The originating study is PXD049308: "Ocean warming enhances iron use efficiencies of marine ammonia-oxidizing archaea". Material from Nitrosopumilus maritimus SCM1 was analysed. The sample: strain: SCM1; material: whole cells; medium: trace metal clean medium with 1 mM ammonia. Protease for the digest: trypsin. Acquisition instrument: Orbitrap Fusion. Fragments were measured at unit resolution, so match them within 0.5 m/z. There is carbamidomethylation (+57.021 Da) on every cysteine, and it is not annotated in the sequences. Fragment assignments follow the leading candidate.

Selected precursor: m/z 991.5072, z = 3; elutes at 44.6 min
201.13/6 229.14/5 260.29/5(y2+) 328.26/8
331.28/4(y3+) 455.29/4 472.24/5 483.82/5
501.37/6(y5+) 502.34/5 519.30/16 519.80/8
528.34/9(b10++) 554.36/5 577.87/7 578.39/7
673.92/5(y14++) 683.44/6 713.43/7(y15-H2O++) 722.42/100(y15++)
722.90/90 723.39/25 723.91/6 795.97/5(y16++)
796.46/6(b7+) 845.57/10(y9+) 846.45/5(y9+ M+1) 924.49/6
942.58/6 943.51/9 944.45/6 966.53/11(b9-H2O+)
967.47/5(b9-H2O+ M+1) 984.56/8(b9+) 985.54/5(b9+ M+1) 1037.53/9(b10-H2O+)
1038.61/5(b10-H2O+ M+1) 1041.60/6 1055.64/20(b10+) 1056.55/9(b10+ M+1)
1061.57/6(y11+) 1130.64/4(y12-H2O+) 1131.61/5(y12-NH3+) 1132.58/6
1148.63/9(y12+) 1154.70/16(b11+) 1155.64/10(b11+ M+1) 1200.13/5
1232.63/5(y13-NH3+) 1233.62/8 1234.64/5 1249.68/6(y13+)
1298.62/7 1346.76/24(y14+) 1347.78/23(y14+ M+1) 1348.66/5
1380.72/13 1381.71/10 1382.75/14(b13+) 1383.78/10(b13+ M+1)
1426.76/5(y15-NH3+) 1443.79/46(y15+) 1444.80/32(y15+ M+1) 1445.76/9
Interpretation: IPIEDVESTAVLDFPPTSSEGTADVAALK
Confidence: 99%
PTMs: none; Molecular formula: C131H210N30O48; Theoretical neutral mass: 2971.4914 Da; Protein: Uncharacterized protein (Nmar_1651, A9A1N2); Taxon: Nitrosopumilus maritimus; Stretches of unproven order: I1-E7, S8-T9, L12-D13, S19-E20, G21-D24, V25-A26, L28-K29